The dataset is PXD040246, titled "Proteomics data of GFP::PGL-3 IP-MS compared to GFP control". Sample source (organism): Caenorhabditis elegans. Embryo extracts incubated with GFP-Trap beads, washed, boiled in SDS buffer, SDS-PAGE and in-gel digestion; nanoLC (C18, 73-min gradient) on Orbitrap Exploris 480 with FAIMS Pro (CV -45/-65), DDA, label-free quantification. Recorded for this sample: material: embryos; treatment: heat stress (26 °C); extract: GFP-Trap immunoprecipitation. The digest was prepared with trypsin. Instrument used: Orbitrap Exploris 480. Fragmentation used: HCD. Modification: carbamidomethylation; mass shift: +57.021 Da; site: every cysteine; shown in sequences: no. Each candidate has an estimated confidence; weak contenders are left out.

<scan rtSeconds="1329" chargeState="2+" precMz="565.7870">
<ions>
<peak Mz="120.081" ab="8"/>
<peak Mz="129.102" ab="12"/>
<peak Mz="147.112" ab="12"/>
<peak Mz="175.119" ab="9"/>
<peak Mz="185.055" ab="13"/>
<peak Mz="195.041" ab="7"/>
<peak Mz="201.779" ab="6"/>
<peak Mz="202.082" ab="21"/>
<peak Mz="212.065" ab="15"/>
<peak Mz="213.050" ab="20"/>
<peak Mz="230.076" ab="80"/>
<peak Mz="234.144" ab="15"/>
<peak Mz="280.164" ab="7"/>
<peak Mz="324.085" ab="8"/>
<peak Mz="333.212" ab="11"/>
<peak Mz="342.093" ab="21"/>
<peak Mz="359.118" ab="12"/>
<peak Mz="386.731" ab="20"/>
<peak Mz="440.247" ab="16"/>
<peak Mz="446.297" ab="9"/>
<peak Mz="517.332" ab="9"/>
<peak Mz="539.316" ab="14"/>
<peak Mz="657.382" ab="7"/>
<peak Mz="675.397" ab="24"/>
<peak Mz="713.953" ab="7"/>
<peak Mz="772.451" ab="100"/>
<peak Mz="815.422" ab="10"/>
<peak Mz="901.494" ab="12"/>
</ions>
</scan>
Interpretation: DNEPSAALVSK
Est. probability: 99%
Modifications: none
Calculated monoisotopic mass: 1129.5615 Da
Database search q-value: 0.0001
Order not shown by the fragments: D1-N2, S5-A6
Peak labels: 129.102 y1-H2O, 147.112 y1, 202.082 a2, 212.065 b2-H2O, 213.050 b2-NH3, 230.076 b2, 234.144 y2, 333.212 y3, 342.093 b3-NH3, 359.118 b3, 386.731 y8 2+, 440.247 int. PSAAL, 446.297 y4, 517.332 y5, 539.316 int. PSAALV, 657.382 y7-H2O, 675.397 y7, 772.451 y8, 901.494 y9